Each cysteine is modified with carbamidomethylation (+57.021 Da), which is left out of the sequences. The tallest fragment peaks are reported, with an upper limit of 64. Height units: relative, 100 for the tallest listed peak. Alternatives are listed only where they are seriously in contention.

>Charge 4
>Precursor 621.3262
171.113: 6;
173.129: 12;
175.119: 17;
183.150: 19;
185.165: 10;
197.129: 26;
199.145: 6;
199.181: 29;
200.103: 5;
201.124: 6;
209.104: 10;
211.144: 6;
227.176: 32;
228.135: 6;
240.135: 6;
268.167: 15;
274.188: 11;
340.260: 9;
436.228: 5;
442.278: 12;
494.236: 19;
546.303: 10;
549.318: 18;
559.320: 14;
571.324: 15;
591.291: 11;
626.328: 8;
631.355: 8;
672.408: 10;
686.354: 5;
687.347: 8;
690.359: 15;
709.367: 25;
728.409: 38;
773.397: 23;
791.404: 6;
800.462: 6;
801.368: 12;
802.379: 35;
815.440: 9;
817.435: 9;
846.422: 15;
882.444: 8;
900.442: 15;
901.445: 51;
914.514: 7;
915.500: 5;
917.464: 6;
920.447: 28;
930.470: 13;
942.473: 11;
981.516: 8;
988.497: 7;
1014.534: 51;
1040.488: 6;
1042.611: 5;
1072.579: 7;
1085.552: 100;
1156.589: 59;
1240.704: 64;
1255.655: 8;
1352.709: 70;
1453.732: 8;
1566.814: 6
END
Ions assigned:
- 175.119: y1
- 274.188: y2
- 546.303: y6
- 709.367: y7
- 846.422: y8
- 917.464: y9
- 988.497: y10
- 1085.552: y11
- 1156.589: y12
- 1255.655: y13
- 1352.709: y14
- 209.104: b2
- 494.236: b5
- 591.291: b6
- 690.359: b7
- 791.404: b8
- 920.447: b9
- 900.442: y9-NH3
- 773.397: b8-H2O
- 171.113: int. GI
- 173.129: int. VT-CO
- 183.150: int. PI-CO
- 197.129: int. PV
- 201.124: int. VT
- 211.144: int. PI
- 240.135: int. APA
- 268.167: int. PVA
First choice: AHGIDPVTEPIPVAPAAHYASGGVR
Assignment confidence: 0.99
Alternatives: n/a
Modified residues: none; Molecular formula: C111H172N32O33; Theoretical neutral mass: 2481.2765 Da; Matched intensity: 50%; Backbone bonds with an ion: 17 of 24; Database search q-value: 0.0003; Protein match: L-aspartate oxidase (nadB, A0ABY3Z1Q0); Protein positions: 371-395; Organism: Streptomyces rimosus; Precursor neutral mass: 2481.276 Da; Residues whose order the peaks leave open: A1-H2, G3-D5, P10-I11, A20-G23

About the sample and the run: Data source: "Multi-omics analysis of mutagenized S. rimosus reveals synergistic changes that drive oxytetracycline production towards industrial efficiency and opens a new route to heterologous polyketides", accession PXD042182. The specimen is from Streptomyces rimosus subsp. rimosus. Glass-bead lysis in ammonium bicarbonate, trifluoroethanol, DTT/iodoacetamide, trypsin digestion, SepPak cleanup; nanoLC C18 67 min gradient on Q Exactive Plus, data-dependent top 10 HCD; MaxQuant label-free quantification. Experimental condition: material: cells. Peptides were produced with trypsin as the protease. Charge deconvolution was applied to those fragments whose charge was readable.